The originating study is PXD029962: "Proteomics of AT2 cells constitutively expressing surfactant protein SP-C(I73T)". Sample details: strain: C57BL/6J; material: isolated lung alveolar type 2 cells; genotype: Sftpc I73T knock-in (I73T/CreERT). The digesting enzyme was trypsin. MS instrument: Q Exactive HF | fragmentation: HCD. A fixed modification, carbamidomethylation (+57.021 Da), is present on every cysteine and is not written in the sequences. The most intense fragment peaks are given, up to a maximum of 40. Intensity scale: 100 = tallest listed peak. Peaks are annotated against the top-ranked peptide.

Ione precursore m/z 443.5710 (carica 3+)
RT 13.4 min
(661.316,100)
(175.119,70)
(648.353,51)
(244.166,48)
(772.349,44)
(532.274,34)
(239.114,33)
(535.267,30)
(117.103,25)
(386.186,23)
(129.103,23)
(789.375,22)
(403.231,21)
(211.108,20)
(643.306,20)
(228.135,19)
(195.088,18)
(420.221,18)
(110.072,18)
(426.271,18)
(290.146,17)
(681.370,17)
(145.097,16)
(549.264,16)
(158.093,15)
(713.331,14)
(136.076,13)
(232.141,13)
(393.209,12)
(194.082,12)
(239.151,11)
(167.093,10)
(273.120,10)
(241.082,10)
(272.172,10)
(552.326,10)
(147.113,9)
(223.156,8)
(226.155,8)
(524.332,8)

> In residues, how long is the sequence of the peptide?
Length: 12 residues.

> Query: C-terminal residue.
That is arginine (R).

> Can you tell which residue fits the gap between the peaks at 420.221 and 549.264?
Between the peaks lies a gap of 129.043, matching glutamate (E), for which the residue mass is 129.043.

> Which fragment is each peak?
- y1+, 175.12
- y2+, 232.14
- y4+, 420.22
- y5+, 549.26
- b5+, 552.33
- b6+, 681.37
- y1-NH3+, 158.09
- b2-NH3+, 239.15
- a5+, 524.33

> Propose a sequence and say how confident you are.
VRPQAEVESTGR
Confidence: firm